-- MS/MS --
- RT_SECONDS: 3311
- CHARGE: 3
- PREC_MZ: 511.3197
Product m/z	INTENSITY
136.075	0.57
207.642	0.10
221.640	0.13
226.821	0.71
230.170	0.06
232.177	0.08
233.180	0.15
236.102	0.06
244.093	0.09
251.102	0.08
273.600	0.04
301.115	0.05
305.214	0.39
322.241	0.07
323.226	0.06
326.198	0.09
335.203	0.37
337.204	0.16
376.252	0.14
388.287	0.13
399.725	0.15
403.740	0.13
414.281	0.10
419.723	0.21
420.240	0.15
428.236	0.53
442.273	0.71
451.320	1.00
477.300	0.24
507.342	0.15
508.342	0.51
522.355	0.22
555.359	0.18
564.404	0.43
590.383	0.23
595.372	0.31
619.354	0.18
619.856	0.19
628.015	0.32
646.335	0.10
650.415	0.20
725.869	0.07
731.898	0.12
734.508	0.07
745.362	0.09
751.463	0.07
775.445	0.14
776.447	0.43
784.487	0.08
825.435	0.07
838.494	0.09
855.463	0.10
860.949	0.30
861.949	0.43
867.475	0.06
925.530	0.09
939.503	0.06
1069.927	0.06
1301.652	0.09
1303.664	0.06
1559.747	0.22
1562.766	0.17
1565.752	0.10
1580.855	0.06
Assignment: [TMTpro]-HINEGLLK[TMTpro]
Chance of being right: 0.99
Alternatives: none in contention
Modified residues: a TMTpro tag on the N-terminus and a TMTpro tag on K8; Formula: C57[13C]14H120N14[15N]4O18; Monoisotopic mass: 1530.9379 Da; Precursor error: -0.4 ppm; Intensity explained: 35%; Bonds covered: 7 of 7; Protein match: ABC-type organic solvent resistance transport system permease protein (Bd3123, Q6MIN1); Neutral mass: 1530.937 Da; Order taken from the database: none
Fragment annotation:
b1++	221.64
internal-NEG	301.12
whole tag	305.21
b3-H2O++	326.20
b3++	335.20
b4++	399.73
a1	414.28
b5-NH3++	419.72
b5++	428.24
b1	442.27
y1	451.32
b2	555.36
y2	564.40
y4	734.51
b5	855.46

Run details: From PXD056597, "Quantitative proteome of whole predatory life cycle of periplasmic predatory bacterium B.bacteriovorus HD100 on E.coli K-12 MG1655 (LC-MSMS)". This sample is of Bdellovibrio bacteriovorus HD100 origin. Proteolysis: trypsin. Data acquired on Orbitrap Fusion Lumos.